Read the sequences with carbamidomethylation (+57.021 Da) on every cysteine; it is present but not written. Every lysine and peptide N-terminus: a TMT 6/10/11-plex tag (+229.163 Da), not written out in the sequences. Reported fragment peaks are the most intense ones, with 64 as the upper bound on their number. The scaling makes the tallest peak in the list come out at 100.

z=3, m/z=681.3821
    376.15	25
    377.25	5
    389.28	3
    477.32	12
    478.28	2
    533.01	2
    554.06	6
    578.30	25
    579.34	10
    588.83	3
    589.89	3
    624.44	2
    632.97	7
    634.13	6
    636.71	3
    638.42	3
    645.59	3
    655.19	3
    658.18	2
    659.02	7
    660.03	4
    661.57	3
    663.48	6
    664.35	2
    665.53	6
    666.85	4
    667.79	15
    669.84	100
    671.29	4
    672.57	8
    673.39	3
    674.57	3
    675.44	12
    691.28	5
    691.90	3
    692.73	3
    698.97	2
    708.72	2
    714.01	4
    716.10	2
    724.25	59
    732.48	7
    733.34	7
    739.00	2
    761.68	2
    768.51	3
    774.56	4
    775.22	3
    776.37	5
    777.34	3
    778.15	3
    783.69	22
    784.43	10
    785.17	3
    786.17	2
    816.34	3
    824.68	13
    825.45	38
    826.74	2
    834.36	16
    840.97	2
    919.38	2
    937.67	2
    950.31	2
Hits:
  EMM[+15.9949]LSIINSSITTK, probability 0.50
  EM[+15.9949]MLSIINSSITTK, probability 0.50
The fragments leave the site open.
From protein: T-complex protein 1 subunit gamma (Cct3, P80318) | Protein positions: 150-163
Peaks accounted for, assuming the first: [(376.15, "y1"), (477.32, "y2"), (578.30, "y3"), (691.28, "y4"), (950.31, "b6"), (783.69, "b12^2"), (724.25, "b11-H2O^2"), (667.79, "b10-H2O^2 or b10-NH3^2"), (675.44, "precursor-H2O^3"), (377.25, "y1 iso1"), (478.28, "y2 iso1"), (579.34, "y3 iso1")]

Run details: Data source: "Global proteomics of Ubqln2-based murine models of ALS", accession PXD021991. Species in the dataset: Homo sapiens and Mus musculus. Sample conditions: material: hippocampus; tmt channels: Ubqln2 knockout and wild type littermates mixed; method: TMT10-plex SPS-MS3, Orbitrap Fusion; fraction: 2. The peptides come from proteins digested with trypsin. Dissociation method: CID. Fragment masses are of low resolution, good to about 0.5 m/z.